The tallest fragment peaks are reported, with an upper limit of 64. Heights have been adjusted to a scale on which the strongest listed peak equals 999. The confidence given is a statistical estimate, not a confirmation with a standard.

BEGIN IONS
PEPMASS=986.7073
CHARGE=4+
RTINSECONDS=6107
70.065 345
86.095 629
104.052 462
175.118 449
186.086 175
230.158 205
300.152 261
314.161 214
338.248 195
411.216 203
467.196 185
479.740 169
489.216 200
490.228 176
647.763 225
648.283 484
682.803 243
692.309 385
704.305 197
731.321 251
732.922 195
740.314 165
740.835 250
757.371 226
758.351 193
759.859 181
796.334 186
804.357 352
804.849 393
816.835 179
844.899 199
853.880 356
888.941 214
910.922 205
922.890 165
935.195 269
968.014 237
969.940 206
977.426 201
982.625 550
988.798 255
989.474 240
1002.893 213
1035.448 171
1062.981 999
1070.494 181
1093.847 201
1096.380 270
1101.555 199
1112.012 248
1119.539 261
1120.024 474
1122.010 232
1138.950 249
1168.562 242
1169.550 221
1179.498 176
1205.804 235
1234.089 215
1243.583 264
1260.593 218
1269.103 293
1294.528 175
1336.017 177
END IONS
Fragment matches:
  175.12 y1 +R
  758.35 y6
  1070.49 y9 +PTN
  969.94 y16++
  1062.98 y17++ +W
  1119.54 y18++ +L
  1269.10 y21++ +AEV
  186.09 b2 +AN
  467.20 b5 +SGH
  692.31 b8 +PGA
  977.43 b11 +PMG
  489.22 b11++
  1179.50 b13 +MA
  1294.53 b14 +D
  647.76 b14++
  704.31 b15++ +I
  804.36 b17++ +AE
  853.88 b18++ +V
  1260.59 y21-NH3++
  731.32 b16-NH3++
  300.15 internal ADI
  490.23 internal NDFL
  70.07 imm P
  86.10 imm L/I
  104.05 imm M
Peptide: ANSGHPGAPMGMADIAEVLWNDFLQHNPTNPNWAN[+0.9840]R (weak, 45%) / ANSGHPGAPMGMADIAEVLWNDFLQHNPTN[+0.9840]PNWANR (very weak, 25%) / ANSGHPGAPMGMADIAEVLWNDFLQHNPTNPN[+0.9840]WANR (very weak, 15%)
These differ only in where the modification sits.
Organism: Methylotuvimicrobium alcaliphilum
Precursor neutral mass: 3942.800 Da

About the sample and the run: Organism: Methylotuvimicrobium alcaliphilum 20Z. The sample: material: cells; medium: Pi medium with methane. The enzyme used for digestion was trypsin. MS instrument: 6550 iFunnel Q-TOF LC/MS.